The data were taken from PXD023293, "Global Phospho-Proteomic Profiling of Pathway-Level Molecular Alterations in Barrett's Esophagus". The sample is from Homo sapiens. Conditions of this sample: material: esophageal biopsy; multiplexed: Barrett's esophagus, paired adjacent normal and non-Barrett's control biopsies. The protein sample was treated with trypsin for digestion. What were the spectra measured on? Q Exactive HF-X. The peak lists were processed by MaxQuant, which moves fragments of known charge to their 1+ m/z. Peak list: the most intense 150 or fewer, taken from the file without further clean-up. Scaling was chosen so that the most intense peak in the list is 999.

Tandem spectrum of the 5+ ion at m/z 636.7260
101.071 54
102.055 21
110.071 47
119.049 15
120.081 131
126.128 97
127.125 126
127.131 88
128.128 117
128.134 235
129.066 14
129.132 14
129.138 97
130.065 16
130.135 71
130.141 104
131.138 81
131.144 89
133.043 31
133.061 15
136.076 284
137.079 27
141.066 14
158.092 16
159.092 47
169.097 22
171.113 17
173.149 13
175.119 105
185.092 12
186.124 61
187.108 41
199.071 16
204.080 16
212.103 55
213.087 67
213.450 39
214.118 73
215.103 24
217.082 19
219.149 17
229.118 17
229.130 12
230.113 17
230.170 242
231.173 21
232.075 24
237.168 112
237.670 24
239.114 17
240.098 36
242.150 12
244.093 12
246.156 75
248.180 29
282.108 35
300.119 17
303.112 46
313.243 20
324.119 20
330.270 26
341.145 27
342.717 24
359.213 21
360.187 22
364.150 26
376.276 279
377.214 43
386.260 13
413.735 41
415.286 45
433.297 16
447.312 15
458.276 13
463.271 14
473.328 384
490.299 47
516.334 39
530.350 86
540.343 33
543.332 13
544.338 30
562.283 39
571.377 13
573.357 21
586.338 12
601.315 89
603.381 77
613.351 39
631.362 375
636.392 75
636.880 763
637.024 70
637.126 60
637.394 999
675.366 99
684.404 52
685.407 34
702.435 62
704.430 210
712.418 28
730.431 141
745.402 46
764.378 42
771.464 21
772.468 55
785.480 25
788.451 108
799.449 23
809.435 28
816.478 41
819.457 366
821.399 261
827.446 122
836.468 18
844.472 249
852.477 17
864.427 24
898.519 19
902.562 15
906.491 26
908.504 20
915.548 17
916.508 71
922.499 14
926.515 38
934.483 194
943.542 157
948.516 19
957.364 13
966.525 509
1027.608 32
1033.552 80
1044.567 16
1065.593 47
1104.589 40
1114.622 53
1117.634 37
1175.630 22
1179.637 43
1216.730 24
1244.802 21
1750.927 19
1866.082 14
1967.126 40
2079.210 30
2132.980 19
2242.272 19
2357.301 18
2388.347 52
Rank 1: [+229.1629]-EGGQYGLVAAC[+57.0215]AAGGQGHAM[+15.9949]IVEAYPK[+229.1629] - 90%
Chemical formula: C133[13C]8H221N35[15N]2O42S2
Error: -0.3 ppm
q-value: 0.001
Taxon: Homo sapiens
Residues whose order the peaks leave open: G2-Q4, C11-V22, E23-Y25
Ion assignments: 101.071 immonium Q, 102.055 immonium E, 110.071 immonium H, 126.128 reporter ion, 127.125 reporter ion, 127.131 reporter ion, 128.128 reporter ion, 128.134 reporter ion, 129.132 reporter ion, 129.138 reporter ion, 130.135 reporter ion, 130.141 reporter ion, 131.138 reporter ion, 131.144 reporter ion, 133.043 immonium C(cam), 136.076 immonium Y, 137.079 immonium Y M+1, 230.170 whole tag, 231.173 whole tag M+1, 237.168 y2^2, 237.670 y2^2 M+1, 242.150 int. VAA, 303.112 int. AAC[+57.0215], 359.213 b1, 364.150 int. EAY, 376.276 y1, 473.328 y2, 601.315 b4, 764.378 b5, 821.399 b6, 836.468 y5, 906.491 a7, 934.483 b7, 1033.552 b8, 1104.589 b9, 1175.630 b10